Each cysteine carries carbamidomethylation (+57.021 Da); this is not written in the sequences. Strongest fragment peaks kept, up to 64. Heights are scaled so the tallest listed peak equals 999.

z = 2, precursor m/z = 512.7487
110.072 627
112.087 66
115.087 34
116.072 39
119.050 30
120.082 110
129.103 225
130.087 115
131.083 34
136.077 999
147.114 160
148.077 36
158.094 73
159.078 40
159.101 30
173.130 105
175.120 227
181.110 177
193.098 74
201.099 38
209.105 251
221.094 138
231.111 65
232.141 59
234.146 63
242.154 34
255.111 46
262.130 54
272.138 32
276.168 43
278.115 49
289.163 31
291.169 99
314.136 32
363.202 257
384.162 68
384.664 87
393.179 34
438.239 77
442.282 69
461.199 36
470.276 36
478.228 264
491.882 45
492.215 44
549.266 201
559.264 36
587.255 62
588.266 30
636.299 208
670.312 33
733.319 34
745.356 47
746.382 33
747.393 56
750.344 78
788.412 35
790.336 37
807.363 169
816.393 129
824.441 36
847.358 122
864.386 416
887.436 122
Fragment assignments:
147.114 y1
234.146 y2
291.169 y3
438.239 y4
745.356 y7
816.393 y8
887.436 y9
209.105 b2
587.255 b6
129.103 y1-H2O
130.087 y1-NH3
262.130 b3-H2O
181.110 a2
559.264 a6
131.083 int. AS-CO
159.078 int. AS
193.098 int. GY-CO
221.094 int. GY
110.072 Imm-H
120.082 Imm-F
136.077 Imm-Y
First choice: HAASGYFGSK
Estimated confidence: secure, 99%
Matched intensity: 51%; Bonds covered: 7 of 9; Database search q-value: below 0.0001; Stretches of unproven order: S4-Y6

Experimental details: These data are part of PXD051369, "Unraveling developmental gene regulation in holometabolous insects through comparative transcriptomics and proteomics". The sample is from Bombyx mori. Conditions of this sample: material: whole animal; time: egg, freshly laid (white); stage: egg. Peptides were produced with trypsin as the protease. Peptides were fragmented with HCD and the spectra were recorded on Orbitrap Exploris 480.